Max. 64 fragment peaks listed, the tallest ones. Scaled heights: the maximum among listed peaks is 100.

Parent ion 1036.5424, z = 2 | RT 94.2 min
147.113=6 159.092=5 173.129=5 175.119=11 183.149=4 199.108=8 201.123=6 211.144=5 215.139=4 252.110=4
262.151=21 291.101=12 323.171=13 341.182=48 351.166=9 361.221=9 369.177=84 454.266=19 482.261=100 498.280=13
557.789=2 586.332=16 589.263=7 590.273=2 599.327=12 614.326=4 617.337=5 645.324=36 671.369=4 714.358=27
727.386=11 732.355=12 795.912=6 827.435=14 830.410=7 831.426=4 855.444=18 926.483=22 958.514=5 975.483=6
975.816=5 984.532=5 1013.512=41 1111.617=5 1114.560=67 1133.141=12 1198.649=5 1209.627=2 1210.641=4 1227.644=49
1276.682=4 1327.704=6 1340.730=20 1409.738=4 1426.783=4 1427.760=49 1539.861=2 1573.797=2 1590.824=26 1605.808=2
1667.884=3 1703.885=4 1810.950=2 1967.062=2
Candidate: [Gln->pyro-Glu]-QGSILYSLLTSAQQTHVSR (confident, 99%)
Mods: cyclisation to pyroglutamate on the N-terminus
Chemical formula: C90H146N26O30
Error: +0.2 ppm
Protein: Nuclear receptor subfamily 0 group B member 1 (Nr0b1, Q61066)
Residues: 144-162
Residues whose order the peaks leave open: Q1-I4
Fragment matches:
int SI-CO 173.129
y1 175.119
int SI 201.123
int LT 215.139
y2 262.151
a4 341.182
b4-H2O 351.166
y3 361.221
b4 369.177
a5 454.266
b5 482.261
y4 498.280
y10++ 557.789
y5 599.327
y11++ 614.326
b6 645.324
y6 727.386
b7 732.355
y14++ 795.912
b8-H2O 827.435
y7 855.444
y8 926.483
y9 1013.512
y10 1114.560
y11-H2O 1209.627
y11 1227.644
y12 1340.730
y13-H2O 1409.738
y13 1427.760
y14-NH3 1573.797
y14 1590.824
b17 1810.950

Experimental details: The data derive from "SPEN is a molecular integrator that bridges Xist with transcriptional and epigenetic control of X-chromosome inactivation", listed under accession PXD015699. organism=Mus musculus. Experimental condition: material: nuclear extract; extract: GFP-trap immunoprecipitate. Digested with trypsin. MS/MS on Q Exactive HF-X, fragmentation by HCD.